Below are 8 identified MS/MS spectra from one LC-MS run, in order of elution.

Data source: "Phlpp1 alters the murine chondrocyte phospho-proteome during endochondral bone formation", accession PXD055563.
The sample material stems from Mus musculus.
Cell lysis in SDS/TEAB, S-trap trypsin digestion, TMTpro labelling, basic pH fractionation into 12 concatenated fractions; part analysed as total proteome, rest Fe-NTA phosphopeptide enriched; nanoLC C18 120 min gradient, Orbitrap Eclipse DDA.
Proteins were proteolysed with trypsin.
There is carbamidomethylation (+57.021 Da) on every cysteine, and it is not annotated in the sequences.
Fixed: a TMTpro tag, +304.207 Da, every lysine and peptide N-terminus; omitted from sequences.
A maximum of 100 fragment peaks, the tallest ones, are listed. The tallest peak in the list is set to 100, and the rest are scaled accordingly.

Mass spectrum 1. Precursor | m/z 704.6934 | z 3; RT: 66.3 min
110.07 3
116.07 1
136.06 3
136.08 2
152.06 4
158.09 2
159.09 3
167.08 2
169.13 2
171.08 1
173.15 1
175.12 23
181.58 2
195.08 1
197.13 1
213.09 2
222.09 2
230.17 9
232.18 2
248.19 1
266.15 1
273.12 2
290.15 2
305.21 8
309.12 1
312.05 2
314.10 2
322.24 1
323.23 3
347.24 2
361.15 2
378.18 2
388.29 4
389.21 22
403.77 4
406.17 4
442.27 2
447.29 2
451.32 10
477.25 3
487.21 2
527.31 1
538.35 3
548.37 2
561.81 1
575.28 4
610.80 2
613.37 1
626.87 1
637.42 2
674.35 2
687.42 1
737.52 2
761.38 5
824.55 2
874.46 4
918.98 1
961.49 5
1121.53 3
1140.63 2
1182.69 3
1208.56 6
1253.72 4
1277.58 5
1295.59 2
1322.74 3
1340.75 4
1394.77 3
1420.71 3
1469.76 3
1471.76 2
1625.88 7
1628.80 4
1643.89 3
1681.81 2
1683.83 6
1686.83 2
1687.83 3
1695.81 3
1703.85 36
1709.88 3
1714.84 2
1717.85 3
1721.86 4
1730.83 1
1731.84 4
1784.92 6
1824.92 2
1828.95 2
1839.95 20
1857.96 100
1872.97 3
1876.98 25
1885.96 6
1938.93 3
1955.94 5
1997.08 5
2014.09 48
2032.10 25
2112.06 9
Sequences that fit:
#1 KS(ph)SCSLSVADVDR | 0.90
#2 KSS(ph)CSLSVADVDR | 0.05
The peaks do not settle the modification site.
Peak identities (top candidate): 175.12 y1 | 290.15 y2 | 389.21 y3 | 575.28 y5 | 674.35 y6 | 761.38 y7 | 874.46 y8 | 961.49 y9 | 1121.53 y10 | 1208.56 y11 | 737.52 b1 | 158.09 y1-NH3 | 273.12 y2-NH3 | 487.21 y4-NH3 | 1277.58 y12-H3PO4 | 403.77 b2-H3PO4^2 | 447.29 b3-H3PO4^2 | 527.31 b4-H3PO4^2 | 1140.63 b5-H3PO4 | 610.80 b5-H2O^2 | 1253.72 b6-H3PO4 | 1340.75 b7-H3PO4 | 1420.71 b7-H2O | 1625.88 b10-H3PO4 | 2112.06 precursor | 305.21 tag ion

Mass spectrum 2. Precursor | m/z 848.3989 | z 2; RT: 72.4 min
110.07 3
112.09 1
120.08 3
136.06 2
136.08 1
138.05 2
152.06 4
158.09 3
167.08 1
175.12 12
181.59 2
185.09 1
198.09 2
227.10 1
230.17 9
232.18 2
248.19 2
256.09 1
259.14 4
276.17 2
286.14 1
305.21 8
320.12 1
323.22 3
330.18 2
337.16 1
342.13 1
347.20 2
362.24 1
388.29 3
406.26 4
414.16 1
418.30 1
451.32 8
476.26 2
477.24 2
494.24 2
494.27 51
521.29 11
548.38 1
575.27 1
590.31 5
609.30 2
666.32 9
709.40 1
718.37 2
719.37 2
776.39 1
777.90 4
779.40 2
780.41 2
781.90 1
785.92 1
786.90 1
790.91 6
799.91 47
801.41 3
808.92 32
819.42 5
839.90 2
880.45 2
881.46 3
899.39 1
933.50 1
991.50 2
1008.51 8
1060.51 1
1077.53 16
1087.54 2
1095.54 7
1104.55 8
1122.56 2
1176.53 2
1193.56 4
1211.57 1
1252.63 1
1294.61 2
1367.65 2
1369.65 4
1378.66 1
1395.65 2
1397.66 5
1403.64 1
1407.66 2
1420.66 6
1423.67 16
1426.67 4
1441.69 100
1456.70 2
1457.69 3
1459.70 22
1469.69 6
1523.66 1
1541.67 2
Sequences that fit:
#1 TDS(ph)QTIGDFATR | 0.99
Peak identities: 175.12 y1 | 276.17 y2 | 347.20 y3 | 494.27 y4 | 609.30 y5 | 666.32 y6 | 779.40 y7 | 880.45 y8 | 1008.51 y9 | 406.26 b1 | 521.29 b2 | 158.09 y1-NH3 | 259.14 y2-NH3 | 330.18 y3-NH3 | 476.26 y4-H2O | 477.24 y4-NH3 | 1077.53 y10-H3PO4 | 590.31 b3-H3PO4 | 718.37 b4-H3PO4 | 819.42 b5-H3PO4 | 899.39 b5-H2O | 1104.55 b8-H3PO4 | 286.14 internal IGD | 320.12 internal GDF | 112.09 imm R-NH3 | 120.08 imm F | 305.21 tag ion | 780.41 y7 M+1

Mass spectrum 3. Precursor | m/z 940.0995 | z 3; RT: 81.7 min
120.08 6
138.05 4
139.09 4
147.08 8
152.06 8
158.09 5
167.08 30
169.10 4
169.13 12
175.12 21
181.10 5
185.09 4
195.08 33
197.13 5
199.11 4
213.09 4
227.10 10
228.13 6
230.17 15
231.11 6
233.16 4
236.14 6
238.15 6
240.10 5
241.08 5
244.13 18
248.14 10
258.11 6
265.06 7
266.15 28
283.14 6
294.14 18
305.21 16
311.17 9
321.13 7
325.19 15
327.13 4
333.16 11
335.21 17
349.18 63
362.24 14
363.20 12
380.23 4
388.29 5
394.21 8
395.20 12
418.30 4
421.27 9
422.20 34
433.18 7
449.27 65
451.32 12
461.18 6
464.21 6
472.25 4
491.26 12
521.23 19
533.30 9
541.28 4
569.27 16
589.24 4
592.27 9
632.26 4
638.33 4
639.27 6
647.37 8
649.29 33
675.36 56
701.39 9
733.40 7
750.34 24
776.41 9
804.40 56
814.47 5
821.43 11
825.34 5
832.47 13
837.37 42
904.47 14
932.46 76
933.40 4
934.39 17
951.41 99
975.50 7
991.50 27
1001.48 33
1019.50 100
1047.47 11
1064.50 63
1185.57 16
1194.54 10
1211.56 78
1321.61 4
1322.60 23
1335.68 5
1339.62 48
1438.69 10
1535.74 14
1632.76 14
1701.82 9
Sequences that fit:
#1 GSPEEQSPS(ph)PVQFINSTGAGDSSR | 0.95
Peak identities: 175.12 y1 | 349.18 y3 | 464.21 y4 | 521.23 y5 | 592.27 y6 | 649.29 y7 | 750.34 y8 | 837.37 y9 | 951.41 y10 | 1064.50 y11 | 1211.56 y12 | 1339.62 y13 | 1438.69 y14 | 1535.74 y15 | 362.24 b1 | 449.27 b2 | 675.36 b4 | 804.40 b5 | 932.46 b6 | 1019.50 b7 | 158.09 y1-NH3 | 632.26 y7-NH3 | 933.40 y10-H2O | 934.39 y10-NH3 | 1047.47 y11-NH3 | 1194.54 y12-NH3 | 1321.61 y13-H2O | 1322.60 y13-NH3 | 1701.82 y17-H3PO4 | 1001.48 b7-H2O | 1185.57 b9-H3PO4 | 421.27 a2 | 647.37 a4 | 776.41 a5 | 904.47 a6 | 991.50 a7 | 167.08 internal SP-H2O | 169.13 internal PV-CO | 185.09 internal SP | 197.13 internal PV | 199.11 internal PE-CO | 227.10 internal PE | 228.13 internal VQ | 240.10 internal EQ-H2O | 258.11 internal EQ | 265.06 internal PS(ph) | 325.19 internal PVQ | 461.18 internal PS(ph)PV | 472.25 internal PVQF | 589.24 internal PS(ph)PVQ | 120.08 imm F | 305.21 tag ion

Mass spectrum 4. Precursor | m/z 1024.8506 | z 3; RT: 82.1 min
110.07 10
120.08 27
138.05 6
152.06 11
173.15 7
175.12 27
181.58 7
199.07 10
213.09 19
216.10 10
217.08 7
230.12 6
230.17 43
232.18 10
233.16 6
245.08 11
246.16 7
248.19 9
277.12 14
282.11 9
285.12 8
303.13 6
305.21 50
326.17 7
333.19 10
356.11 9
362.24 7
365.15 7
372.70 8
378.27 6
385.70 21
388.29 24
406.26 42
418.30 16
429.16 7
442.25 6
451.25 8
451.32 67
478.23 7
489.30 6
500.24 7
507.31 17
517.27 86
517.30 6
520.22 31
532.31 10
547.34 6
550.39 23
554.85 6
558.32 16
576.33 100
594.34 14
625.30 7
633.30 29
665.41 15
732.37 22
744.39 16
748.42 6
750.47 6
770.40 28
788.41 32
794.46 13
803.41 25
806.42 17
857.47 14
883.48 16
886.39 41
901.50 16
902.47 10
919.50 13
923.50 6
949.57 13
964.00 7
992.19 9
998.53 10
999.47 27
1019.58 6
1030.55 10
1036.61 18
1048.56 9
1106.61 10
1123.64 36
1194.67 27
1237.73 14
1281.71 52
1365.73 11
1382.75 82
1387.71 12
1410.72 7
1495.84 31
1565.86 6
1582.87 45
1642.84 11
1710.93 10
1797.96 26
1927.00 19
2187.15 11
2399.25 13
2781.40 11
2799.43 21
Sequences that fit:
#1 TTS(ph)PDLFESQSLTSASSKPSSAR | 0.99
Peak identities: 175.12 y1 | 246.16 y2 | 333.19 y3 | 517.27 y5 | 949.57 y6 | 1036.61 y7 | 1123.64 y8 | 1194.67 y9 | 1281.71 y10 | 1382.75 y11 | 1495.84 y12 | 748.42 y12^2 | 1582.87 y13 | 1710.93 y14 | 1797.96 y15 | 1927.00 y16 | 964.00 y16^2 | 2187.15 y18 | 2399.25 y20 | 406.26 b1 | 507.31 b2 | 886.39 b5 | 999.47 b6 | 500.24 y5-NH3 | 1019.58 y7-NH3 | 1106.61 y8-NH3 | 1365.73 y11-NH3 | 1565.86 y13-NH3 | 489.30 b2-H2O | 576.33 b3-H3PO4 | 788.41 b5-H3PO4 | 901.50 b6-H3PO4 | 1048.56 b7-H3PO4 | 378.27 a1 | 992.19 precursor-H3PO4^3 | 199.07 internal ES-H2O | 213.09 internal PD | 216.10 internal SQ | 217.08 internal ES | 277.12 internal FE | 285.12 internal SQS-H2O | 303.13 internal SQS | 326.17 internal PDL | 120.08 imm F | 305.21 tag ion

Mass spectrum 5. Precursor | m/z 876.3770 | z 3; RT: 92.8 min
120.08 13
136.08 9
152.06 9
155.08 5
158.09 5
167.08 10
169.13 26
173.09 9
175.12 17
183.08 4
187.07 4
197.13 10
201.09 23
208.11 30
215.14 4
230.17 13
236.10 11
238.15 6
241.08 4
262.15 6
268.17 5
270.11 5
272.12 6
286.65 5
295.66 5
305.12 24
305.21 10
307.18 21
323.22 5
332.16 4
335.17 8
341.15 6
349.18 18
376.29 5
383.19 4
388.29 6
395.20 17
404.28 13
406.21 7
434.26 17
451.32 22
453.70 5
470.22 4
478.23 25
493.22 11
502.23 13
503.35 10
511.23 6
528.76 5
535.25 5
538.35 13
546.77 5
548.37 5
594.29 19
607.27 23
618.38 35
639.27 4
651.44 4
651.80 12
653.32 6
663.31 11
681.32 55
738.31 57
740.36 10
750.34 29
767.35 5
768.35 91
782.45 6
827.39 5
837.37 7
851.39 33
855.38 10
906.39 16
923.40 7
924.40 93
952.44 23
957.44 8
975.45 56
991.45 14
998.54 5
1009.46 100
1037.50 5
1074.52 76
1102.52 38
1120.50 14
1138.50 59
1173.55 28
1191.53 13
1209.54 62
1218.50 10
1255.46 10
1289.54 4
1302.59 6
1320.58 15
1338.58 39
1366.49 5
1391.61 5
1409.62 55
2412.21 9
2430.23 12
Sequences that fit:
#1 ECSSSS(ph)PVAEAEGTIMEESSR | 0.98
Peak identities: 175.12 y1 | 262.15 y2 | 349.18 y3 | 478.23 y4 | 607.27 y5 | 738.31 y6 | 851.39 y7 | 952.44 y8 | 1009.46 y9 | 1138.50 y10 | 1209.54 y11 | 1338.58 y12 | 1409.62 y13 | 434.26 b1 | 594.29 b2 | 681.32 b3 | 768.35 b4 | 855.38 b5 | 1218.50 b8 | 1289.54 b9 | 158.09 y1-NH3 | 332.16 y3-NH3 | 991.45 y9-H2O | 1120.50 y10-H2O | 1191.53 y11-H2O | 1320.58 y12-H2O | 1391.61 y13-H2O | 663.31 b3-H2O | 750.34 b4-H2O | 837.37 b5-H2O | 924.40 b6-H3PO4 | 653.32 a3 | 740.36 a4 | 827.39 a5 | 169.13 internal PV-CO | 173.09 internal AE-CO | 183.08 internal AE-H2O | 187.07 internal EG | 197.13 internal PV | 201.09 internal AE | 215.14 internal TI | 268.17 internal PVA | 272.12 internal AEA | 305.21 tag ion

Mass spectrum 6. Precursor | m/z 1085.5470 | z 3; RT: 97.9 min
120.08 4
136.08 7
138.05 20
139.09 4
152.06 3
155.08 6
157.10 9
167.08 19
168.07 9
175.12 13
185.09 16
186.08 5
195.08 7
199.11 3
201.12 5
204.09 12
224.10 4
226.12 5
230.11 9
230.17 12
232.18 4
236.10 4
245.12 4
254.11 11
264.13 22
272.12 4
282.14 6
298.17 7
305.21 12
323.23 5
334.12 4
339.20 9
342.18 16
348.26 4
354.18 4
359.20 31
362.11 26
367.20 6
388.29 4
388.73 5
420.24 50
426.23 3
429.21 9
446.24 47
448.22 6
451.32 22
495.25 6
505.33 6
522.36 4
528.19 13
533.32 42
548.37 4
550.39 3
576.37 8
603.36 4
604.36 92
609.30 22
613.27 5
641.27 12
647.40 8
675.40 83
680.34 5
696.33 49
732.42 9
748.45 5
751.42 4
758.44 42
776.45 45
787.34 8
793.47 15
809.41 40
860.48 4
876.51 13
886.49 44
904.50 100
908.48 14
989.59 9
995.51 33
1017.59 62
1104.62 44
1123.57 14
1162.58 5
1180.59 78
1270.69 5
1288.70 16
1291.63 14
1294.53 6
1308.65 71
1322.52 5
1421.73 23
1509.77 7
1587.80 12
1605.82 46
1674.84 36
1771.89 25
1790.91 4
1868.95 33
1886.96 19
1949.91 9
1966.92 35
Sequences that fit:
#1 DLAATQISPSPPS(ph)PSIQGQSVLSYSPSR | 0.95
Peak identities: 175.12 y1 | 359.20 y3 | 446.24 y4 | 609.30 y5 | 696.33 y6 | 809.41 y7 | 908.48 y8 | 995.51 y9 | 1123.57 y10 | 1180.59 y11 | 1308.65 y12 | 1421.73 y13 | 1605.82 y15 | 1966.92 y18 | 420.24 b1 | 533.32 b2 | 604.36 b3 | 675.40 b4 | 776.45 b5 | 904.50 b6 | 1017.59 b7 | 1104.62 b8 | 1288.70 b10 | 245.12 y2-NH3 | 342.18 y3-NH3 | 429.21 y4-NH3 | 1162.58 y11-H2O | 1291.63 y12-NH3 | 1587.80 y15-H2O | 1674.84 y16-H3PO4 | 1771.89 y17-H3PO4 | 1868.95 y18-H3PO4 | 758.44 b5-H2O | 886.49 b6-H2O | 1270.69 b10-H2O | 505.33 a2 | 576.37 a3 | 647.40 a4 | 748.45 a5 | 876.51 a6 | 989.59 a7 | 157.10 internal SP-CO | 167.08 internal SP-H2O | 185.09 internal SP | 201.12 internal IS | 230.11 internal TQ | 254.11 internal SPS-H2O | 264.13 internal PSP-H2O | 272.12 internal SPS | 282.14 internal PSP | 362.11 internal PPS(ph) | 426.23 internal QISP | 136.08 imm Y | 305.21 tag ion

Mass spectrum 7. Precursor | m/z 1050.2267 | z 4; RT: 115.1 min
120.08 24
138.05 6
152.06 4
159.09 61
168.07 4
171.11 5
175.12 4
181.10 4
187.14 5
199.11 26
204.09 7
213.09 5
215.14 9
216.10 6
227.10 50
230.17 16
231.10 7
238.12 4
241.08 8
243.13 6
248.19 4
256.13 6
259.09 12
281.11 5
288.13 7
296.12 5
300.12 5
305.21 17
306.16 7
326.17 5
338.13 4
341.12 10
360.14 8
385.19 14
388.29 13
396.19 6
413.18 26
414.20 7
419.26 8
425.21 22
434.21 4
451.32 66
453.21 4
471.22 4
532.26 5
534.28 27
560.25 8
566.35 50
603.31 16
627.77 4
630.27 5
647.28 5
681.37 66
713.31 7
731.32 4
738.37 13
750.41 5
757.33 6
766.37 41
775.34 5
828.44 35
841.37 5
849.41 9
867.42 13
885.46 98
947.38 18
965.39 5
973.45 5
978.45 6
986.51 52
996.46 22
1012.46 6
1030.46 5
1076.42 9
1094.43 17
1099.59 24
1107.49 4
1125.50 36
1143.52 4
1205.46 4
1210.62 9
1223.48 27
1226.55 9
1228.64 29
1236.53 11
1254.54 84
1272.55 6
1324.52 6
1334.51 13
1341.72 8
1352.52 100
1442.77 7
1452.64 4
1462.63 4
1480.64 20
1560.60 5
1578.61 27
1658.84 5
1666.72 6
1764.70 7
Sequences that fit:
#1 NDS(ph)YTEEEPEWFSAGPTSQSETIELTGFDDK | 0.99
Peak identities: 451.32 y1 | 566.35 y2 | 681.37 y3 | 828.44 y4 | 885.46 y5 | 986.51 y6 | 1099.59 y7 | 1228.64 y8 | 1341.72 y9 | 1442.77 y10 | 1658.84 y12 | 419.26 b1 | 534.28 b2 | 965.39 b5 | 1094.43 b6 | 1223.48 b7 | 1352.52 b8 | 1578.61 b10 | 1764.70 b11 | 1210.62 y8-H2O | 603.31 b3-H3PO4 | 766.37 b4-H3PO4 | 867.42 b5-H3PO4 | 947.38 b5-H2O | 996.46 b6-H3PO4 | 1076.42 b6-H2O | 1125.50 b7-H3PO4 | 1205.46 b7-H2O | 1254.54 b8-H3PO4 | 1334.51 b8-H2O | 1480.64 b10-H3PO4 | 1560.60 b10-H2O | 1666.72 b11-H3PO4 | 1324.52 a8 | 171.11 internal PT-CO | 181.10 internal PT-H2O | 187.14 internal TI-CO | 199.11 internal PT | 213.09 internal TE-H2O | 215.14 internal TI | 216.10 internal SQ | 227.10 internal EP | 231.10 internal TE | 238.12 internal GPT-H2O | 241.08 internal EE-H2O | 243.13 internal IE | 256.13 internal GPT | 259.09 internal EE | 413.18 internal PEW | 414.20 internal PTSQ | 560.25 internal PEWF | 630.27 internal PTSQSE | 647.28 internal PEWFS | 120.08 imm F | 159.09 imm W | 305.21 tag ion

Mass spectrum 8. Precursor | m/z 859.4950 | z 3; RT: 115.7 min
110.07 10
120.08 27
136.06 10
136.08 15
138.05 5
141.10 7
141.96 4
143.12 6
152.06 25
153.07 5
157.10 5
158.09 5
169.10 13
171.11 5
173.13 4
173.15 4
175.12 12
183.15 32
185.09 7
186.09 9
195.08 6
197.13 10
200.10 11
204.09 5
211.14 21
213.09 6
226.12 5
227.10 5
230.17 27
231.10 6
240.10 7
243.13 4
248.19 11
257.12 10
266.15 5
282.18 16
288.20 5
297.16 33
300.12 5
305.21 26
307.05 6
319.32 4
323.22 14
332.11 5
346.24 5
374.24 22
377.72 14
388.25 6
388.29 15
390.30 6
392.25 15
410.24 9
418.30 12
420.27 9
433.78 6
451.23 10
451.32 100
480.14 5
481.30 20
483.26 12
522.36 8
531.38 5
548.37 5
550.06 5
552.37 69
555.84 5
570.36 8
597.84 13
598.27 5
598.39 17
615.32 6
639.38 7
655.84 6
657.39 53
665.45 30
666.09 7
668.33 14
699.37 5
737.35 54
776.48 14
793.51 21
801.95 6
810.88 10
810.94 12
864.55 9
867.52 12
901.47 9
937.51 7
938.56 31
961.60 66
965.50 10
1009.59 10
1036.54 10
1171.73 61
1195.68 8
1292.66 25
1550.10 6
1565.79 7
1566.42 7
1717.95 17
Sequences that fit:
#1 S(ph)PVSPLAAQGIPLPAQLTK | 0.95
Peak identities: 451.32 y1 | 552.37 y2 | 665.45 y3 | 793.51 y4 | 864.55 y5 | 961.60 y6 | 481.30 y6^2 | 1171.73 y8 | 668.33 b3 | 965.50 b6 | 1036.54 b7 | 1292.66 b10 | 776.48 y4-NH3 | 388.25 y4-H2O^2 | 570.36 b3-H3PO4 | 657.39 b4-H3PO4 | 737.35 b4-H2O | 867.52 b6-H3PO4 | 938.56 b7-H3PO4 | 1009.59 b8-H3PO4 | 937.51 a6 | 141.10 internal PA-CO | 143.12 internal GI-CO | 157.10 internal SP-CO | 158.09 internal QG-CO | 169.10 internal PA | 171.11 internal GI | 183.15 internal PL-CO | 185.09 internal SP | 186.09 internal QG | 197.13 internal PV | 200.10 internal AQ | 211.14 internal PL | 257.12 internal AQG | 282.18 internal PLA | 297.16 internal PAQ | 410.24 internal LPAQ | 305.21 tag ion